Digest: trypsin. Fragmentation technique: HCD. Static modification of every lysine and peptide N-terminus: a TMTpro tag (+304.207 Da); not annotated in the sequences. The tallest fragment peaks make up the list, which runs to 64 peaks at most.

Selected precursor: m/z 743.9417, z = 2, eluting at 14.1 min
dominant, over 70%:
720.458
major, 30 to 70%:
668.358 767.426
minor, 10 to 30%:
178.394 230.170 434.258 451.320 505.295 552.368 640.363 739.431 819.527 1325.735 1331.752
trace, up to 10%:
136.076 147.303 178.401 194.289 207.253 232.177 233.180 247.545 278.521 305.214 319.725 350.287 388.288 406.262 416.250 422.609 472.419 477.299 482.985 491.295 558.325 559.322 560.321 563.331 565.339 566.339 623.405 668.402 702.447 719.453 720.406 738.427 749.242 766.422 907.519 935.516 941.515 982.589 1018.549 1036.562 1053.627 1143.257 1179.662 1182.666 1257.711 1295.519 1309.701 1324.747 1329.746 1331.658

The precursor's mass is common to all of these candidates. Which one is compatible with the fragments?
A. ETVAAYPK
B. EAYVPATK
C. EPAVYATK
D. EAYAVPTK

B, peptide EAYVPATK.

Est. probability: 99%
Labelled peaks:
720.458	y_4
668.358	b_3
767.426	b_4
434.258	b_1
505.295	b_2
451.320	y_1
640.363	a_3
739.431	a_4
819.527	y_5
552.368	y_2
1053.627	y_7
623.405	y_3
305.214	intact tag
982.589	y_6
702.447	y_4-18
406.262	a_1
935.516	b_6
477.299	a_2
1036.562	b_7
1018.549	b_7-18
136.076	imm Y
907.519	a_6